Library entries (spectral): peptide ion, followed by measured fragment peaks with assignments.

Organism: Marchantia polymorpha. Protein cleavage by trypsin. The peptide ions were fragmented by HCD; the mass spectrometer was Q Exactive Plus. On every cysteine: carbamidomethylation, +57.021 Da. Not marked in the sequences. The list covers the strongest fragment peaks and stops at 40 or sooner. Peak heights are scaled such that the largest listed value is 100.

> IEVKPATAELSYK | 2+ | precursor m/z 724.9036
(979.506, 100) (y9); (129.102, 62) (y1-H2O); (243.133, 55) (b2); (228.170, 30) (VK internal); (554.305, 18) (y10^2); (342.201, 13) (b3); (215.138, 11) (a2); (1107.602, 9) (y10);
(490.258, 8) (y9^2); (603.838, 7) (y11^2); (1206.672, 7) (y11); (147.113, 6) (y1); (108.834, 6); (743.383, 6); (310.175, 6) (y2); (510.292, 5) (y4);
(136.075, 5) (imm(Y)); (961.500, 5) (y9-H2O); (397.205, 5) (y3); (668.363, 4) (y12^2); (130.086, 4) (y1-NH3); (583.304, 4) (PATAEL internal); (659.358, 4) (y12-H2O^2); (811.418, 3) (y7);
(470.219, 3); (939.511, 3) (b9); (882.459, 3) (y8); (120.081, 3); (1077.494, 3); (710.371, 3) (y6); (670.340, 3); (183.148, 2);
(919.429, 2); (872.449, 2); (871.444, 2); (175.118, 2); (715.895, 2) (precursor-H2O^2); (742.381, 2); (545.302, 2) (y10-H2O^2); (652.330, 2)
Estimated probability: 99%

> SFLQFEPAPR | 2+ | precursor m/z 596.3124
(716.373, 100) (y6); (440.261, 90) (y4); (235.107, 83) (b2); (207.112, 81) (a2); (120.081, 62) (imm(F)); (844.430, 56) (y7); (115.087, 41); (242.150, 32) (LQ internal);
(569.302, 29) (y5); (957.515, 28) (y8); (143.081, 19); (721.310, 18); (175.119, 18) (y1); (606.284, 16); (129.102, 15); (101.072, 15) (imm(Q));
(348.191, 15) (b3); (413.713, 14) (y7-H2O^2); (349.184, 14); (834.394, 13); (478.225, 13); (199.180, 12); (272.171, 12) (y2); (827.408, 11) (y7-NH3);
(136.076, 11); (110.071, 10); (131.118, 10); (589.255, 10); (102.055, 10) (imm(E)); (564.287, 9); (228.134, 9); (147.113, 8);
(703.286, 8); (607.273, 8); (645.358, 8); (692.348, 8); (943.528, 7); (460.210, 7); (770.423, 7); (159.091, 7)
Estimated probability: 99%

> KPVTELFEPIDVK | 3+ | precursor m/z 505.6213
(120.081, 100) (imm(F)); (571.343, 64) (y5); (668.396, 51) (b6); (326.170, 33) (PID internal); (246.180, 27) (y2); (555.312, 26) (b5); (102.055, 24) (imm(E)); (815.464, 23) (b7);
(286.175, 18) (y5^2); (361.207, 16) (y3); (129.102, 13) (y1-H2O); (147.112, 12) (y1); (682.374, 12) (y6-H2O); (277.117, 12) (FE internal); (700.385, 11) (y6); (425.238, 10) (PIDV internal);
(183.149, 8) (PI-CO internal); (249.122, 8) (FE-CO internal); (397.243, 7); (847.454, 7) (y7); (437.203, 7); (427.218, 7) (PVTE internal); (540.300, 6) (PVTEL internal); (650.388, 6) (b6-H2O);
(474.290, 6) (y4); (325.222, 5) (b3); (944.507, 4) (b8); (211.144, 4) (PI internal); (449.191, 4); (797.446, 4) (b7-H2O); (130.086, 4) (y1-NH3); (307.212, 3) (b3-H2O);
(640.402, 3) (a6); (226.154, 3) (b2); (136.075, 3); (537.301, 3) (b5-H2O); (233.164, 3); (344.180, 3) (y3-NH3); (175.118, 3); (229.117, 3) (ID internal)
Estimated probability: 99%

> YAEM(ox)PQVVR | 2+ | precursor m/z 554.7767
(598.366, 100) (y5); (136.075, 51) (imm(Y)); (473.282, 39); (207.113, 28) (a2); (175.119, 26) (y1); (650.386, 26); (223.107, 24); (858.449, 24);
(152.070, 21); (235.107, 21) (b2); (299.686, 21) (y5^2); (159.076, 18); (251.102, 18); (120.081, 18); (169.097, 18); (282.180, 17);
(729.408, 16); (199.180, 16); (881.450, 16); (147.112, 15); (129.102, 13); (380.144, 13); (187.107, 13); (173.128, 12);
(227.175, 12); (364.149, 12) (b3); (782.376, 12); (745.401, 12) (y6); (201.123, 11); (836.489, 11); (874.448, 11) (y7); (102.055, 11) (imm(E));
(522.779, 10) (precursor-CH4SO^2); (501.305, 10); (711.340, 10); (131.081, 9); (159.113, 9); (810.450, 9) (y7-CH4SO); (749.455, 9); (374.246, 8)
Estimated probability: 99%

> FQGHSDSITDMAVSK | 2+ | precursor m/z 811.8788
(234.144, 100) (y2); (129.102, 43) (y1-H2O); (147.113, 42) (y1); (1153.533, 42) (y11); (803.378, 40); (674.313, 37) (y13^2); (120.081, 33) (imm(F)); (216.134, 27) (y2-H2O);
(1088.447, 27) (b10); (802.865, 27) (precursor-H2O^2); (535.286, 26) (y5); (1290.529, 26) (b12); (544.732, 25) (b10^2); (646.298, 25) (y12^2 isotope); (794.352, 23); (751.359, 22) (y7);
(333.212, 21) (y3); (276.132, 20) (b2); (1347.590, 20); (175.118, 18); (110.071, 18) (imm(H)); (645.791, 18) (y12^2); (195.087, 17) (GH internal); (130.086, 17) (y1-NH3);
(729.822, 17) (b14-H2O^2); (1389.590, 16) (b13); (104.053, 16) (imm(M)); (165.101, 15); (404.247, 15) (y4); (768.370, 13); (951.475, 12) (y9); (738.338, 12) (y14^2);
(442.214, 12) (a4); (795.345, 12); (557.246, 11) (b5); (470.206, 11) (b4); (333.153, 11) (b3); (136.076, 11); (167.092, 10) (GH-CO internal); (453.158, 10)
Estimated probability: 99%